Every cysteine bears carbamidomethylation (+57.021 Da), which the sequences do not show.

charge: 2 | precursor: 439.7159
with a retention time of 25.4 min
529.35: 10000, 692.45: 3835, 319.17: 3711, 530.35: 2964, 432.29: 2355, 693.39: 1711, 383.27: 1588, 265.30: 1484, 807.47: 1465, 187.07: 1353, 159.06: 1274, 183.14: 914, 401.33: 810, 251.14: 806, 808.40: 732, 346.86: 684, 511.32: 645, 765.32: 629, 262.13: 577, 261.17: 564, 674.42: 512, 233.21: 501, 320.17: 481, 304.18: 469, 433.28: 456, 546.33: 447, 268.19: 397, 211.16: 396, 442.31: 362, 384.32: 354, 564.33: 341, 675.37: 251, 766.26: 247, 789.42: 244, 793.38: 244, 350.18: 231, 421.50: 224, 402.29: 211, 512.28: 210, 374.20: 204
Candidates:
1. ADYPIGDK - 99%
Modified residues: none
Calculated mass: 877.4181 Da
Share of listed intensity explained: 76%
Bond coverage: 6 of 7
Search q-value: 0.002
Order not shown by the fragments: D7-K8
Fragment assignments: 262.13: y2; 319.17: y3; 432.29: y4; 529.35: y5; 265.30: y5++; 692.45: y6; 346.86: y6++; 807.47: y7; 187.07: b2; 350.18: b3; 511.32: y5-H2O; 674.42: y6-H2O; 789.42: y7-H2O; 159.06: a2; 433.28: y4 13C; 530.35: y5 13C; 693.39: y6 13C; 808.40: y7 13C

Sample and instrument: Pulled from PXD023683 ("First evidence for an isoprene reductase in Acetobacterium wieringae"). The sample: organism: enrichment culture (Acetobacterium wieringae and Comamonas sp.); material: cells; medium: H2/bicarbonate minimal medium; treatment: isoprene; time: 10 days. Protease for the digest: trypsin. Measured on Orbitrap Fusion Lumos (HCD). Fragment m/z values are accurate only to about 0.5.